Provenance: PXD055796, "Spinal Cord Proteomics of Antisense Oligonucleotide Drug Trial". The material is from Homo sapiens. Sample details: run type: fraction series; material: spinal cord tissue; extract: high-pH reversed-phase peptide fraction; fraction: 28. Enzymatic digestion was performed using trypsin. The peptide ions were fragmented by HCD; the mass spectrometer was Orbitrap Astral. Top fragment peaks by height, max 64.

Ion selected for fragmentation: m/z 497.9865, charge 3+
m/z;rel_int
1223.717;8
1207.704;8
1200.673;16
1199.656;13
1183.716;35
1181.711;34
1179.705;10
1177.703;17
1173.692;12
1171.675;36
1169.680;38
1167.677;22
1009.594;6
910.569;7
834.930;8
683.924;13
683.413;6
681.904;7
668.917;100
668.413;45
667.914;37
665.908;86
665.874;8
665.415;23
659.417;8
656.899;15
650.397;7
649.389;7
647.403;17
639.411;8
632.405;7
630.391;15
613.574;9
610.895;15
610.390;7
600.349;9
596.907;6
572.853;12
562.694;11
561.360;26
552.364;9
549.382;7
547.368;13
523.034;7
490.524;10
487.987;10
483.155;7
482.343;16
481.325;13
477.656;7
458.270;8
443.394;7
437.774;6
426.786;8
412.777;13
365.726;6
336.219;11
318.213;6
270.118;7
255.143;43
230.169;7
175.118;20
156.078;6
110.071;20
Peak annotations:
y1: 175.118
y4: 458.270
y6: 668.413
b2^2+: 412.777
b5^2+: 561.360
b6^2+: 610.895
b7^2+: 659.417
y2-17: 255.143
y6-18: 650.397
Possible identities:
#1 (tmtpro)-K(tmtpro)SPLSVPR | fairly confident
PTMs: a TMTpro tag on the N-terminus and a TMTpro tag on K1; Molecular formula: C55[13C]14H120N14[15N]4O17; Precursor error: -3.6 ppm; Intensity explained: 18%; Cleavages seen: 5 of 7; From protein: Sorbin and SH3 domain-containing protein 1 (SORBS1, Q9BX66); Residues: 471-478; Protein's organism: Homo sapiens; Measured neutral mass: 1490.938 Da; Residues whose order the peaks leave open: K1-S2, P3-L4